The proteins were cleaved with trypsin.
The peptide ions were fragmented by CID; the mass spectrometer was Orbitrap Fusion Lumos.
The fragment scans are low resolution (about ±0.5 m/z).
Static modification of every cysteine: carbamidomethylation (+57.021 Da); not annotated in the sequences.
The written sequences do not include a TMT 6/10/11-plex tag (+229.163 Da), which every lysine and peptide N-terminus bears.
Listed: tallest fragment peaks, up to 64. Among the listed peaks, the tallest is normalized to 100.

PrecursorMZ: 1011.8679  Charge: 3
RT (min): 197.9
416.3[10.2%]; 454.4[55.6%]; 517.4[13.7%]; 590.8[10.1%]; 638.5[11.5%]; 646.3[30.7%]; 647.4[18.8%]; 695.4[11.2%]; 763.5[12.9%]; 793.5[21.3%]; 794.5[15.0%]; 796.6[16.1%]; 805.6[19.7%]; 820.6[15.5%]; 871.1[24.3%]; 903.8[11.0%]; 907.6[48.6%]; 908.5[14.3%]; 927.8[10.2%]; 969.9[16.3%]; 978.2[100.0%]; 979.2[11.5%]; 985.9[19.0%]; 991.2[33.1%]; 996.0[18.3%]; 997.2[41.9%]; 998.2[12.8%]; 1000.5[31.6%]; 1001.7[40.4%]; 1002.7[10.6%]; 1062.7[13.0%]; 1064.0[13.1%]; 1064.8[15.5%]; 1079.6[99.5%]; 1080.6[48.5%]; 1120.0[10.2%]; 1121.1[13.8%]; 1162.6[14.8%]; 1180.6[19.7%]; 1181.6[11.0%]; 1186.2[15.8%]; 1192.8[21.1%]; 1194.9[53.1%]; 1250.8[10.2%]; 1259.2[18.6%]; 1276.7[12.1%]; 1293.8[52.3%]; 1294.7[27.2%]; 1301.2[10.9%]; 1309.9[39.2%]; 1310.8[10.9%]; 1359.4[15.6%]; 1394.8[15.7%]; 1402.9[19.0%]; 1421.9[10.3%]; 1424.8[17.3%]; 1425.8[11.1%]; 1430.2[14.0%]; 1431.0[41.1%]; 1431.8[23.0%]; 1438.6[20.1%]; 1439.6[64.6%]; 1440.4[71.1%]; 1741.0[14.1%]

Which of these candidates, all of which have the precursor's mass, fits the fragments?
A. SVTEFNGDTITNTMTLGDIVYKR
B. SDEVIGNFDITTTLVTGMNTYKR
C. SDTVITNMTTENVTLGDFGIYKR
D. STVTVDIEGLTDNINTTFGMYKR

SVTEFNGDTITNTMTLGDIVYKR, labeled A. Series b and y, matched ions: 28 for A, 5 for B, 9 for C and 5 for D.

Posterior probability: 99%
Fragment matches:
695.4  y3
1192.8  y8
1424.8  y10
763.5  y11^2+
820.6  y12^2+
927.8  y14^2+
1194.9  y19^2+
1259.2  y20^2+
1309.9  y21^2+
1359.4  y22^2+
416.3  b2
517.4  b3
646.3  b4
793.5  b5
1180.6  b9
1394.8  b11
805.6  b13^2+
1430.2  b22^2+
1162.6  b9-H2O
796.6  b13-H2O^2+
454.4  y5^2+ or b6^2+
871.1  y13^2+ or b14^2+
907.6  y5 or b6
978.2  y15^2+ or b16^2+
1062.7  y7-NH3 or b8-NH3
1064.0  b18^2+ or y17^2+
1079.6  y7 or b8
1276.7  b10-NH3 or y9-NH3
1293.8  y9 or b10
1741.0  y13 or b14
1181.6  b9 13C
1425.8  y10 13C